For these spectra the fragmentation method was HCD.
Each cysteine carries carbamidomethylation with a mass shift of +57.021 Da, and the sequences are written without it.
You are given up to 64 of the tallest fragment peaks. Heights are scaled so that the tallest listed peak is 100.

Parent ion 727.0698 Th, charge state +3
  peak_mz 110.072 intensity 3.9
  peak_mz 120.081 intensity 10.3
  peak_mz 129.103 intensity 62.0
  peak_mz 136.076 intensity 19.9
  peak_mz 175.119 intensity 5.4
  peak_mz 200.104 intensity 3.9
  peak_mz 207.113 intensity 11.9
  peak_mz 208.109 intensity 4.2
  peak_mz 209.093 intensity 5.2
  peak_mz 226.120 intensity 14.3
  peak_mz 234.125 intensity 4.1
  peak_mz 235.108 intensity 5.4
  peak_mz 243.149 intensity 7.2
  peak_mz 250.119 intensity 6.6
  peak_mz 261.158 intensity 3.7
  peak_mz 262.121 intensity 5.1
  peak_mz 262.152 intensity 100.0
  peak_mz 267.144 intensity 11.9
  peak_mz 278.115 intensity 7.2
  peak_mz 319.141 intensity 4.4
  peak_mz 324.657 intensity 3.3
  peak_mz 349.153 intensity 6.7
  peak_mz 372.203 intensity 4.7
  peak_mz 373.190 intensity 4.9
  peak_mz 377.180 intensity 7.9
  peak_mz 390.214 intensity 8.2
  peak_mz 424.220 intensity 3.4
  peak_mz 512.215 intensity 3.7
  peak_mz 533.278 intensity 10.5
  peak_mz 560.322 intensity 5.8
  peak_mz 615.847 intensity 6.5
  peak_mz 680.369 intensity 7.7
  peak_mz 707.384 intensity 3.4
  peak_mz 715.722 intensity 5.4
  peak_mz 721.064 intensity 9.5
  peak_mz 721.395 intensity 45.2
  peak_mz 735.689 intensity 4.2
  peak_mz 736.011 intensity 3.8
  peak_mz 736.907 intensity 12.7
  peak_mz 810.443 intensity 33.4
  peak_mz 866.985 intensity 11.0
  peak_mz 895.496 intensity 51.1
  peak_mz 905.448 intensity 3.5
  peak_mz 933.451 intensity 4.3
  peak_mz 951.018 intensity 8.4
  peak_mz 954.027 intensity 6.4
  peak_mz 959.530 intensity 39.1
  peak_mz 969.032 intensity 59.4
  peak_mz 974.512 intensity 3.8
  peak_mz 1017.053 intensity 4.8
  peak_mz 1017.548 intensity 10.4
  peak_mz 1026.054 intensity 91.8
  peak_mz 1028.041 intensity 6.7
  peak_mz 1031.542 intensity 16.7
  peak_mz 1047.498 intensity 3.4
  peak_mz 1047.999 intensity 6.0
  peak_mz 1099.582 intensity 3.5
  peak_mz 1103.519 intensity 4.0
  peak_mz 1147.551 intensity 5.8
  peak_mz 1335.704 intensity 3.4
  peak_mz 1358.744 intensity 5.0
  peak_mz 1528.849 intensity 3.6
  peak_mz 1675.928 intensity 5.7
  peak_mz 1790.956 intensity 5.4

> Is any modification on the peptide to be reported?
None to report.

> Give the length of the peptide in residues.
19 residues.

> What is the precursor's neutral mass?
2178.188 Da, calculated as (m/z − 1.00728) × 3.

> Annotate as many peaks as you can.
* 533.278 = y5
* 267.144 = y5²⁺
* 324.657 = y6²⁺ +D
* 905.448 = y8 +KE
* 615.847 = y11²⁺ +ILV
* 680.369 = y12²⁺ +E
* 736.907 = y13²⁺ +L
* 810.443 = y14²⁺ +F
* 866.985 = y15²⁺ +L
* 895.496 = y16²⁺ +G
* 969.032 = y17²⁺ +F
* 1026.054 = y18²⁺ +N
* 243.149 = b2 +KN
* 390.214 = b3 +F
* 560.322 = b5 +GL
* 707.384 = b6 +F
* 959.530 = b16²⁺
* 1031.542 = b18²⁺ +SG
* 1099.582 = y10-H2O
* 1017.053 = y18-H2O²⁺
* 1017.548 = y18-NH3²⁺
* 226.120 = b2-NH3
* 372.203 = b3-H2O
* 373.190 = b3-NH3
* 951.018 = b16-NH3²⁺
* 721.064 = precursor-H2O³⁺
* 721.395 = precursor-NH3³⁺
* 234.125 = NF-CO internal
* 262.121 = NF internal
* 319.141 = NFG internal
* 120.081 = imm F

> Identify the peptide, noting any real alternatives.
KNFGLFLEILVKEDRDSGV
Posterior probability: 99%
Next best: none

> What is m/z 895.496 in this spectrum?
The annotation at m/z 895.496 is y16²⁺, which stands for the last 16 residues (GLFLEILVKEDRDSGV), charge 2+.

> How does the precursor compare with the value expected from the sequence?
Theory gives m/z 727.0634; the error is then +8.8 ppm.

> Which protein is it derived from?
Growth/differentiation factor 3 (GDF3, Q9NR23), residues 196 to 214.